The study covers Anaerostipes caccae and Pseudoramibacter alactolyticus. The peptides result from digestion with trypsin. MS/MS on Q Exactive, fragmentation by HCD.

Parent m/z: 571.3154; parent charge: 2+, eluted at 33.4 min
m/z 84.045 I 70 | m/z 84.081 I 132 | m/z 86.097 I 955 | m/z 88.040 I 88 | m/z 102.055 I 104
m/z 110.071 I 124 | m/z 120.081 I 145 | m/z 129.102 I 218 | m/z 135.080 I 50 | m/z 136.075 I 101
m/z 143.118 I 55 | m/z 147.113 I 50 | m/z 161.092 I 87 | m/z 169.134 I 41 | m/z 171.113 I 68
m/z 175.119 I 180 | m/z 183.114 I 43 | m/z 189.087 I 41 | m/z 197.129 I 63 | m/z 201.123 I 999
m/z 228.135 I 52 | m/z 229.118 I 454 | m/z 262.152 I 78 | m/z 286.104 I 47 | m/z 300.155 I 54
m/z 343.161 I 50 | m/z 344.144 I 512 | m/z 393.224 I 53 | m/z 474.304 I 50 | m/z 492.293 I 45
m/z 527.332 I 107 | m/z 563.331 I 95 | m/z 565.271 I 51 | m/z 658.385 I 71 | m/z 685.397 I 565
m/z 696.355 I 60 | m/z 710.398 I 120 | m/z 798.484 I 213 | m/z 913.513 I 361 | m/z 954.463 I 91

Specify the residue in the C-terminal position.
That is arginine (R).

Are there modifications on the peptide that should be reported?
The answer is no.

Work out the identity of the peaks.
175.119: y(1) +R
262.152: y(2) +S
474.304: y(4) +VI
685.397: y(6) +NP
798.484: y(7) +I
913.513: y(8) +D
229.118: b(2) +DL
344.144: b(3) +D
88.040: a(1)
201.123: a(2)
169.134: int(PV-CO)
197.129: int(PV)
228.135: int(IN)
343.161: int(DIN)
86.097: imm(L/I)

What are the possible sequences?
1. DLDINPVISR	99%

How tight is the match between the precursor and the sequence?
The computed m/z is 571.3142; the error is therefore +2.1 ppm.